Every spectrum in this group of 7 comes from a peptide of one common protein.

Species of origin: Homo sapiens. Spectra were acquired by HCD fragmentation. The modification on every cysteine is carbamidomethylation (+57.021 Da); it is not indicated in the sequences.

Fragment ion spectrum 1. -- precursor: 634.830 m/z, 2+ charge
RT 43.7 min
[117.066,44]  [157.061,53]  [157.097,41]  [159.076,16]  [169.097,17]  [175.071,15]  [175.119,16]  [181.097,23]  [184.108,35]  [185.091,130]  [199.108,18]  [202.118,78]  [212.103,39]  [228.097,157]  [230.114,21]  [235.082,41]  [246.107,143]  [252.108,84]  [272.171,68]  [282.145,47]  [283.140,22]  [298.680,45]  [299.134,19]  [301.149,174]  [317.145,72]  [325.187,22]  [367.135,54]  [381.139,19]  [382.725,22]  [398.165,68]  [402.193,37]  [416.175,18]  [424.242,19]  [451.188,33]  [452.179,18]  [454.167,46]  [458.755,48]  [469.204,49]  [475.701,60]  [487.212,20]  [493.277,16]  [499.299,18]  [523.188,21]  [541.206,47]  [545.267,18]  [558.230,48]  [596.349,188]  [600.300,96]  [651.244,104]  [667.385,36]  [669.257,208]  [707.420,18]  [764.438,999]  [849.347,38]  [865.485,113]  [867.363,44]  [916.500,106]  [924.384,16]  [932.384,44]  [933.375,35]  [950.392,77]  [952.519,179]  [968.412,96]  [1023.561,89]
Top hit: SSAASTPAPNLPR - 99%
Identified fragments:
[117.066,44](?)  [157.061,53](b2-H2O)  [157.097,41](?)  [159.076,16](int SA)  [169.097,17](int PA)  [175.071,15](b2)  [175.119,16](y1)  [181.097,23](int TP-H2O)  [184.108,35](int PN-CO)  [185.091,130](?)  [199.108,18](int TP)  [202.118,78](?)  [212.103,39](int PN)  [228.097,157](b3-H2O)  [230.114,21](int SAA)  [235.082,41](?)  [246.107,143](b3)  [252.108,84](?)  [272.171,68](y2)  [282.145,47](?)  [283.140,22](int APN)  [298.680,45](?)  [299.134,19](b4-H2O)  [301.149,174](?)  [317.145,72](b4)  [325.187,22](int PNL)  [367.135,54](?)  [381.139,19](?)  [382.725,22](y7 2+)  [398.165,68](?)  [402.193,37](?)  [416.175,18](?)  [424.242,19](y8-H2O 2+)  [451.188,33](?)  [452.179,18](?)  [454.167,46](?)  [458.755,48](?)  [469.204,49](?)  [475.701,60](?)  [487.212,20](b6-H2O)  [493.277,16](int PAPNL)  [499.299,18](y4)  [523.188,21](?)  [541.206,47](?)  [545.267,18](?)  [558.230,48](?)  [596.349,188](y5)  [600.300,96](?)  [651.244,104](?)  [667.385,36](y6)  [669.257,208](?)  [707.420,18](?)  [764.438,999](y7)  [849.347,38](?)  [865.485,113](y8)  [867.363,44](?)  [916.500,106](?)  [924.384,16](?)  [932.384,44](?)  [933.375,35](?)  [950.392,77](?)  [952.519,179](y9)  [968.412,96](?)  [1023.561,89](y10)

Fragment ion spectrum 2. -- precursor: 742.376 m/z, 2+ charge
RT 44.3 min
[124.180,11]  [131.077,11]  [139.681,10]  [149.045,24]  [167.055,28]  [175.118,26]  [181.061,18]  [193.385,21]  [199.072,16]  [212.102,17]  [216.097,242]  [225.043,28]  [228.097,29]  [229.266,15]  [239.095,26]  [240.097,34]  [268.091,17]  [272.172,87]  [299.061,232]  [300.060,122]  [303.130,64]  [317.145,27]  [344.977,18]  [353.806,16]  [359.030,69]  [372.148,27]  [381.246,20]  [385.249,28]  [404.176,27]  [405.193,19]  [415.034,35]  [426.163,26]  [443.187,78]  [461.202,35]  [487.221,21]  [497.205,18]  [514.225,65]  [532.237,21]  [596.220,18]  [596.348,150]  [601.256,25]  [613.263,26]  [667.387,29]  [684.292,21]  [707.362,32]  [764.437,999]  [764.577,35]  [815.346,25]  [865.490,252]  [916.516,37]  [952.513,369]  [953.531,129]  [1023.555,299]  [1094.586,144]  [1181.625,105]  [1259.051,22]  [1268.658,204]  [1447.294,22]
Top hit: SQSSAASTPAPNLPR - 99%
Identified fragments:
[124.180,11](?)  [131.077,11](?)  [139.681,10](?)  [149.045,24](?)  [167.055,28](?)  [175.118,26](y1)  [181.061,18](?)  [193.385,21](?)  [199.072,16](b2-NH3)  [212.102,17](int PN)  [216.097,242](b2)  [225.043,28](?)  [228.097,29](?)  [229.266,15](?)  [239.095,26](?)  [240.097,34](?)  [268.091,17](?)  [272.172,87](y2)  [299.061,232](?)  [300.060,122](?)  [303.130,64](b3)  [317.145,27](int SSAA)  [344.977,18](?)  [353.806,16](?)  [359.030,69](?)  [372.148,27](b4-H2O)  [381.246,20](?)  [385.249,28](y3)  [404.176,27](?)  [405.193,19](?)  [415.034,35](?)  [426.163,26](?)  [443.187,78](b5-H2O)  [461.202,35](b5)  [487.221,21](?)  [497.205,18](?)  [514.225,65](b6-H2O)  [532.237,21](b6)  [596.220,18](?)  [596.348,150](y5)  [601.256,25](b7-H2O)  [613.263,26](?)  [667.387,29](y6)  [684.292,21](?)  [707.362,32](?)  [764.437,999](y7)  [764.577,35](?)  [815.346,25](?)  [865.490,252](y8)  [916.516,37](?)  [952.513,369](y9)  [953.531,129](?)  [1023.555,299](y10)  [1094.586,144](y11)  [1181.625,105](y12)  [1259.051,22](?)  [1268.658,204](y13)  [1447.294,22](?)

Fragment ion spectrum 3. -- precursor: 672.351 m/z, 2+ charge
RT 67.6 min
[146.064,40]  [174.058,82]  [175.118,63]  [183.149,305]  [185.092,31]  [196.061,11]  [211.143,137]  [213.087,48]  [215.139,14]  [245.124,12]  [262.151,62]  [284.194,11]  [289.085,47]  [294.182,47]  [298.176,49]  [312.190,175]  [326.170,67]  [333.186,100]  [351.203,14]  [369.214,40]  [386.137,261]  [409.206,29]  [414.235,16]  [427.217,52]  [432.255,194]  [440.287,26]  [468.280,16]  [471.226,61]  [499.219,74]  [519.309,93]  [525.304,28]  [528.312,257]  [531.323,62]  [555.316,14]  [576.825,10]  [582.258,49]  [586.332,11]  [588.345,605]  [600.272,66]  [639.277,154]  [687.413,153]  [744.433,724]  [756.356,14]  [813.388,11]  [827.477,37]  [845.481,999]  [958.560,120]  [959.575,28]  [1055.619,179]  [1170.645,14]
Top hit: [Acetyl]-MDPITGVGVVASR - 99%
Identified fragments:
[146.064,40](a1)  [174.058,82](b1)  [175.118,63](y1)  [183.149,305](int PI-CO)  [185.092,31](int DP-CO)  [196.061,11](?)  [211.143,137](int PI)  [213.087,48](int DP)  [215.139,14](int IT)  [245.124,12](y2-NH3)  [262.151,62](y2)  [284.194,11](?)  [289.085,47](b2)  [294.182,47](int PIT-H2O)  [298.176,49](?)  [312.190,175](int PIT)  [326.170,67](int DPI)  [333.186,100](y3)  [351.203,14](?)  [369.214,40](int PITG)  [386.137,261](b3)  [409.206,29](?)  [414.235,16](y9-H2O 2+)  [427.217,52](int DPIT)  [432.255,194](y4)  [440.287,26](?)  [468.280,16](int PITGV)  [471.226,61](a4)  [499.219,74](b4)  [519.309,93](y11-H2O 2+)  [525.304,28](int PITGVG)  [528.312,257](y11 2+)  [531.323,62](y5)  [555.316,14](?)  [576.825,10](y12-H2O 2+)  [582.258,49](b5-H2O)  [586.332,11](?)  [588.345,605](y6)  [600.272,66](b5)  [639.277,154](b6-H2O)  [687.413,153](y7)  [744.433,724](y8)  [756.356,14](b7)  [813.388,11](?)  [827.477,37](y9-H2O)  [845.481,999](y9)  [958.560,120](y10)  [959.575,28](?)  [1055.619,179](y11)  [1170.645,14](y12)

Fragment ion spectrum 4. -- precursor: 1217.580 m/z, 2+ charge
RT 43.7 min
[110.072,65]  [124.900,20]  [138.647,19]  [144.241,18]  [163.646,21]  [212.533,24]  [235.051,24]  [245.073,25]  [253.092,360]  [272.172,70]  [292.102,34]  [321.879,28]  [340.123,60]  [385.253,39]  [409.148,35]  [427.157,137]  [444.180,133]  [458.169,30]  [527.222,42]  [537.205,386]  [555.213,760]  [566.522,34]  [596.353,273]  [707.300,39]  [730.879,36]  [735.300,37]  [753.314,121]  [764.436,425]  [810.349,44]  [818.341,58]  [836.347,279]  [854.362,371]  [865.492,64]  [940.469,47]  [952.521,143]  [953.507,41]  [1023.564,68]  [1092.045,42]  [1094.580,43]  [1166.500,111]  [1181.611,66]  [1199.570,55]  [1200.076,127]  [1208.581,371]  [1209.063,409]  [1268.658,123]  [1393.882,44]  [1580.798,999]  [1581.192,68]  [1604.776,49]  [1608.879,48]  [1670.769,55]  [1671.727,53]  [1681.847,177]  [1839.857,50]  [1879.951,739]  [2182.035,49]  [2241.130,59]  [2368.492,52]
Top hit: HDSSQPTTPSQSSAASTPAPNLPR - 99%
Identified fragments:
[110.072,65](H immonium)  [124.900,20](?)  [138.647,19](?)  [144.241,18](?)  [163.646,21](?)  [212.533,24](?)  [235.051,24](?)  [245.073,25](?)  [253.092,360](b2)  [272.172,70](y2)  [292.102,34](?)  [321.879,28](?)  [340.123,60](b3)  [385.253,39](y3)  [409.148,35](b4-H2O)  [427.157,137](b4)  [444.180,133](?)  [458.169,30](?)  [527.222,42](a5)  [537.205,386](b5-H2O)  [555.213,760](b5)  [566.522,34](?)  [596.353,273](y5)  [707.300,39](?)  [730.879,36](?)  [735.300,37](b7-H2O)  [753.314,121](b7)  [764.436,425](y7)  [810.349,44](?)  [818.341,58](?)  [836.347,279](b8-H2O)  [854.362,371](b8)  [865.492,64](y8)  [940.469,47](y19 2+)  [952.521,143](y9)  [953.507,41](?)  [1023.564,68](y10)  [1092.045,42](?)  [1094.580,43](y11)  [1166.500,111](b11)  [1181.611,66](y12)  [1199.570,55](?)  [1200.076,127](?)  [1208.581,371](precursor-H2O 2+)  [1209.063,409](precursor-NH3 2+)  [1268.658,123](y13)  [1393.882,44](?)  [1580.798,999](y16)  [1581.192,68](?)  [1604.776,49](?)  [1608.879,48](?)  [1670.769,55](?)  [1671.727,53](?)  [1681.847,177](y17)  [1839.857,50](?)  [1879.951,739](y19)  [2182.035,49](y22)  [2241.130,59](?)  [2368.492,52](?)

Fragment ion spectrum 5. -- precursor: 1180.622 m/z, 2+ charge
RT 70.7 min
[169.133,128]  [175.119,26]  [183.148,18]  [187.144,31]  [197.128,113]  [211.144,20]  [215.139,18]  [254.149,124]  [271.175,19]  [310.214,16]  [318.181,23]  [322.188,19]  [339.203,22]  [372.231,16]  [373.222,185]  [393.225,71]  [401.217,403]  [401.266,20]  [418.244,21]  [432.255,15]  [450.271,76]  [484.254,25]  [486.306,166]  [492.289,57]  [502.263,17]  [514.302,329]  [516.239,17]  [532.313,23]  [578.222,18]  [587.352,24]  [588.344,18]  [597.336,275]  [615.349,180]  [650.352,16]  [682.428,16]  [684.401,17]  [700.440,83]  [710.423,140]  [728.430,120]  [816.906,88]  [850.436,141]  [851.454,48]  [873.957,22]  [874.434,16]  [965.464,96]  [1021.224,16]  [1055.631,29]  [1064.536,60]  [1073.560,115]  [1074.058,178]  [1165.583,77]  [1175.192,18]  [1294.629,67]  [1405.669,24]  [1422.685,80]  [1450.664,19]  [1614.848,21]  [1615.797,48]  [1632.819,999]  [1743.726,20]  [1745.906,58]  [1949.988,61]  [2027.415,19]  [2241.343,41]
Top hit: TLPVGFIPIQETVDTQEVAFR - 99%
Identified fragments:
[169.133,128](?)  [175.119,26](y1)  [183.148,18](int LP-CO)  [187.144,31](a2)  [197.128,113](b2-H2O)  [211.144,20](int LP)  [215.139,18](b2)  [254.149,124](int PVG)  [271.175,19](?)  [310.214,16](int LPV)  [318.181,23](int GFI)  [322.188,19](y2)  [339.203,22](int PIQ)  [372.231,16](?)  [373.222,185](?)  [393.225,71](y3)  [401.217,403](int PVGF)  [401.266,20](?)  [418.244,21](?)  [432.255,15](?)  [450.271,76](b5-H2O)  [484.254,25](?)  [486.306,166](?)  [492.289,57](y4)  [502.263,17](?)  [514.302,329](int PVGFI)  [516.239,17](?)  [532.313,23](?)  [578.222,18](?)  [587.352,24](a6)  [588.344,18](?)  [597.336,275](b6-H2O)  [615.349,180](b6)  [650.352,16](?)  [682.428,16](?)  [684.401,17](?)  [700.440,83](a7)  [710.423,140](b7-H2O)  [728.430,120](b7)  [816.906,88](y14 2+)  [850.436,141](y7)  [851.454,48](?)  [873.957,22](?)  [874.434,16](?)  [965.464,96](y8)  [1021.224,16](?)  [1055.631,29](?)  [1064.536,60](y9)  [1073.560,115](y19 2+)  [1074.058,178](y19 2+ M+1)  [1165.583,77](y10)  [1175.192,18](?)  [1294.629,67](y11)  [1405.669,24](y12-NH3)  [1422.685,80](y12)  [1450.664,19](?)  [1614.848,21](?)  [1615.797,48](y14-NH3)  [1632.819,999](y14)  [1743.726,20](?)  [1745.906,58](y15)  [1949.988,61](y17)  [2027.415,19](?)  [2241.343,41](?)

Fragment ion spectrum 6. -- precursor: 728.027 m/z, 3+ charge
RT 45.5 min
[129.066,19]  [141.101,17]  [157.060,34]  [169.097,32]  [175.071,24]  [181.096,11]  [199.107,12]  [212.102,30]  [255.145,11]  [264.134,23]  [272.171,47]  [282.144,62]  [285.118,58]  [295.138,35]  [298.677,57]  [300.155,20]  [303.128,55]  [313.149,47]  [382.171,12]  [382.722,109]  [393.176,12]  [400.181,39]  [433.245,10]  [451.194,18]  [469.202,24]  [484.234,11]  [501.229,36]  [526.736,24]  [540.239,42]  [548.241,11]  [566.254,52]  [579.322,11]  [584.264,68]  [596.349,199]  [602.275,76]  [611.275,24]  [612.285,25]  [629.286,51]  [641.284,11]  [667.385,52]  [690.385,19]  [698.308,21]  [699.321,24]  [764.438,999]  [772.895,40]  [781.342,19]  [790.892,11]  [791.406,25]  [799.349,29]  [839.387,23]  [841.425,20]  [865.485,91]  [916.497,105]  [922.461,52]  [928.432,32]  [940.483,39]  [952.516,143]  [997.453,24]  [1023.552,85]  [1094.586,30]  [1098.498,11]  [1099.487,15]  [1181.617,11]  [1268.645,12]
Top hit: SSQPTTPSQSSAASTPAPNLPR - 99%
Identified fragments:
[129.066,19](?)  [141.101,17](int PA-CO)  [157.060,34](b2-H2O)  [169.097,32](int PA)  [175.071,24](b2)  [181.096,11](int PT-H2O)  [199.107,12](int PT)  [212.102,30](int PN)  [255.145,11](y2-NH3)  [264.134,23](?)  [272.171,47](y2)  [282.144,62](int PTT-H2O)  [285.118,58](b3-H2O)  [295.138,35](int SQP-H2O)  [298.677,57](y5 2+)  [300.155,20](int PTT)  [303.128,55](b3)  [313.149,47](int SQP)  [382.171,12](b4-H2O)  [382.722,109](y7 2+)  [393.176,12](?)  [400.181,39](b4)  [433.245,10](y8 2+)  [451.194,18](?)  [469.202,24](?)  [484.234,11](?)  [501.229,36](b5)  [526.736,24](?)  [540.239,42](?)  [548.241,11](?)  [566.254,52](?)  [579.322,11](y5-NH3)  [584.264,68](b6-H2O)  [596.349,199](y5)  [602.275,76](b6)  [611.275,24](?)  [612.285,25](?)  [629.286,51](?)  [641.284,11](?)  [667.385,52](y6)  [690.385,19](?)  [698.308,21](?)  [699.321,24](b7)  [764.438,999](y7)  [772.895,40](?)  [781.342,19](?)  [790.892,11](?)  [791.406,25](?)  [799.349,29](?)  [839.387,23](?)  [841.425,20](y17 2+)  [865.485,91](y8)  [916.497,105](?)  [922.461,52](?)  [928.432,32](?)  [940.483,39](?)  [952.516,143](y9)  [997.453,24](?)  [1023.552,85](y10)  [1094.586,30](y11)  [1098.498,11](?)  [1099.487,15](?)  [1181.617,11](y12)  [1268.645,12](y13)

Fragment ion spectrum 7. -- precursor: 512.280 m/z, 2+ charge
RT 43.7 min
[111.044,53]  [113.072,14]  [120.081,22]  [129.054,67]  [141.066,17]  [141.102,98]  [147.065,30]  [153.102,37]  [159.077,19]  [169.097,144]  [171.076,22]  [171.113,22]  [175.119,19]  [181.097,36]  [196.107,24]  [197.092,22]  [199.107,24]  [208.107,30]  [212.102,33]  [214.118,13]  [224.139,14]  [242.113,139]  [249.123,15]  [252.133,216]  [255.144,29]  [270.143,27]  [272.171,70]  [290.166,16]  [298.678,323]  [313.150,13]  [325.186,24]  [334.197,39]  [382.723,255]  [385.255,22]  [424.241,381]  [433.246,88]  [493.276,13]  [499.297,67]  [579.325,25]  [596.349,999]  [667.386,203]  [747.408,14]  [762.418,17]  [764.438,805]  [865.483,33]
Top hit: ASTPAPNLPR - 99%
Identified fragments:
[111.044,53](?)  [113.072,14](?)  [120.081,22](?)  [129.054,67](?)  [141.066,17](b2-H2O)  [141.102,98](int PA-CO)  [147.065,30](?)  [153.102,37](?)  [159.077,19](b2)  [169.097,144](int PA)  [171.076,22](?)  [171.113,22](int TP-CO)  [175.119,19](y1)  [181.097,36](int TP-H2O)  [196.107,24](?)  [197.092,22](?)  [199.107,24](int TP)  [208.107,30](?)  [212.102,33](int PN)  [214.118,13](?)  [224.139,14](?)  [242.113,139](b3-H2O)  [249.123,15](?)  [252.133,216](int TPA-H2O)  [255.144,29](y2-NH3)  [270.143,27](int TPA)  [272.171,70](y2)  [290.166,16](y5-NH3 2+)  [298.678,323](y5 2+)  [313.150,13](?)  [325.186,24](int PNL)  [334.197,39](y6 2+)  [382.723,255](y7 2+)  [385.255,22](y3)  [424.241,381](y8-H2O 2+)  [433.246,88](y8 2+)  [493.276,13](int PAPNL)  [499.297,67](y4)  [579.325,25](y5-NH3)  [596.349,999](y5)  [667.386,203](y6)  [747.408,14](y7-NH3)  [762.418,17](?)  [764.438,805](y7)  [865.483,33](y8)

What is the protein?
Multivesicular body subunit 12B (MVB12B, Q9H7P6).

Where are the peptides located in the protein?
MDPITGVGVVASR (47-59), TLPVGFIPIQETVDTQEVAFR (122-142), HDSSQPTTPSQSSAASTPAPNLPR (198-221), SSQPTTPSQSSAASTPAPNLPR (200-221), SQSSAASTPAPNLPR (207-221), SSAASTPAPNLPR (209-221), ASTPAPNLPR (212-221).

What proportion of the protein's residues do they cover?
That is 58 of 319 residues, so 18%.